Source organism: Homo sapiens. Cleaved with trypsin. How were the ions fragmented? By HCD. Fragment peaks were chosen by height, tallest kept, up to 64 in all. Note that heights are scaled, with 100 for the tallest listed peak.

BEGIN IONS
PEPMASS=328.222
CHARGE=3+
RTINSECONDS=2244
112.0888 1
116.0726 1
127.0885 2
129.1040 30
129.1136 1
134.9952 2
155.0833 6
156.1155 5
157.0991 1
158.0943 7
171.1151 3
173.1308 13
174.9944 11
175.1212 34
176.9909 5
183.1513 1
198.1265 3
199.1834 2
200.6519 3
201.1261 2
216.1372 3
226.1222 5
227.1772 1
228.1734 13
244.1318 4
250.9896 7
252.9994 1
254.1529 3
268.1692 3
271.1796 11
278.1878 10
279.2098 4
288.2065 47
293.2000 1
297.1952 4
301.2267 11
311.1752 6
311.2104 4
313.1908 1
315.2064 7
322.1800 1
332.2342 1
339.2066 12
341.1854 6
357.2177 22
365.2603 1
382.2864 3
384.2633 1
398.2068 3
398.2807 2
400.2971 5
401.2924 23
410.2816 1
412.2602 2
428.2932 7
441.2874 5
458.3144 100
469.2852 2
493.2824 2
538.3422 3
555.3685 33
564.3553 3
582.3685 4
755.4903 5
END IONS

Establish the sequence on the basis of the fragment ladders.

In neutral form, the 3+ precursor at m/z 328.222 has a mass of 981.644 Da.

y ions read from the C-terminal end; the starting point is water plus a proton (19.018):
y1 175.1212: +156.1034 = R
y2 288.2065: +113.0853 = L/I
y3 401.2924: +113.0859 = L/I
y4 458.3144: +57.0220 = G
y5 555.3685: +97.0541 = P
y7 755.4903: +200.1218 = perhaps L/I + S, or T + V (order unknown)
Subtract the last y ion from the whole peptide (MH+): 227.16 = perhaps K + V (order unknown)

b series from the N-terminal end, starting value H+ (1.007):
b2 228.1734: +227.1661 = perhaps K + V (order unknown)
b3 315.2064: +87.0330 = S
b4 428.2932: +113.0868 = L/I
b6 582.3685: +154.0753 = perhaps G + P (order unknown)
Whole peptide (MH+, less water) minus the last b ion: 382.27 = residues not identified by this step

Sequence with mass gaps: <gap 227.1661>SLPGLLR. Any L could be I.

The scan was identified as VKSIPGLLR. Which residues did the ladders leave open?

VK weighs 227.163, for the gap of 227.1661.
Whole peptide: calculated 981.634 Da, measured 981.644.

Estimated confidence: high
Fragment annotation:
ion	m/z
y1	175.12
y2	288.21
y3	401.29
y4	458.31
y5	555.37
y5^2	278.19
y7	755.49
b2	228.17
b3	315.21
b4	428.29
b6	582.37
y1-NH3	158.09
y2-NH3	271.18
y3-NH3	384.26
y4-NH3	441.29
y5-NH3	538.34
b3-H2O	297.20
b4-H2O	410.28
b6-H2O	564.36
a4	400.30
internal PG-CO	127.09
internal PG	155.08
internal GL	171.12
internal SI-CO	173.13
internal KS-H2O	198.13
internal LL-CO	199.18
internal SI	201.13
internal KS	216.14
internal LL	227.18
internal IPG	268.17
imm. R-NH3	112.09
imm. R	129.11